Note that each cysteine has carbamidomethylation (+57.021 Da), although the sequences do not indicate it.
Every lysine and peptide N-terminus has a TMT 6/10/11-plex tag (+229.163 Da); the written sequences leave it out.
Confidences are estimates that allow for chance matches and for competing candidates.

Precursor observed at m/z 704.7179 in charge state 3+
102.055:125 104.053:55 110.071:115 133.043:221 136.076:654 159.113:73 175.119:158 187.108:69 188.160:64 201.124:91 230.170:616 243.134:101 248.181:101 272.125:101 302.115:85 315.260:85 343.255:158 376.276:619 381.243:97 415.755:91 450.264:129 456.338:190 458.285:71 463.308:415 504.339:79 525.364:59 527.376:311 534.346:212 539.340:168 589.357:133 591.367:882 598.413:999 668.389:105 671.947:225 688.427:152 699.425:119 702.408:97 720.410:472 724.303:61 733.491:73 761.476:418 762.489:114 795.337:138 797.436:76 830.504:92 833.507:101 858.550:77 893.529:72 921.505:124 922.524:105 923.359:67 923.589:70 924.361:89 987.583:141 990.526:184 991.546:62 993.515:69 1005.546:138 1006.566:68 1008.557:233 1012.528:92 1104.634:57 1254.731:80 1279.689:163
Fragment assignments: y1 +K = 376.276, y2 +S = 463.308, y3 +A = 534.346, y4 +G = 591.367, y5 +E = 720.410, y8 +GDI = 1005.546, b1 +L = 343.255, b2 +I = 456.338, b3 +A = 527.376, b4 +A = 598.413, b5 +Y = 761.476, b6 +C = 921.505, b7-H2O = 990.526, a1 = 315.260, internal-SV-CO = 159.113, internal-SV = 187.108, internal-IE = 243.134, internal-VGD = 272.125, imm E = 102.055, imm C(cam) = 133.043, imm Y = 136.076, intact tag = 230.170
First choice: LIAAYCSVGDIEGASK
How sure: 0.99
Molecular formula: C87[13C]8H156N20[15N]2O29S | Precursor error: -0.9 ppm | Cleavages seen: 12 of 15 | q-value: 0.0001 | Protein's organism: Rattus norvegicus | Precursor neutral mass: 2111.132 Da | Order not shown by the fragments: S7-V8, G9-I11

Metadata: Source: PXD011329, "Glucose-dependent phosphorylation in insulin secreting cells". The sample originates from Rattus norvegicus. Experimental condition: strain: INS-1E; material: cell lysate; medium: Krebs-Ringer bicarbonate HEPES buffer; multiplexed conditions: high glucose 16.7 mM and low glucose 2.5 mM at 5, 30 and 60 min. The enzyme used for digestion was trypsin. Measurements were performed with LTQ Orbitrap Elite as the instrument.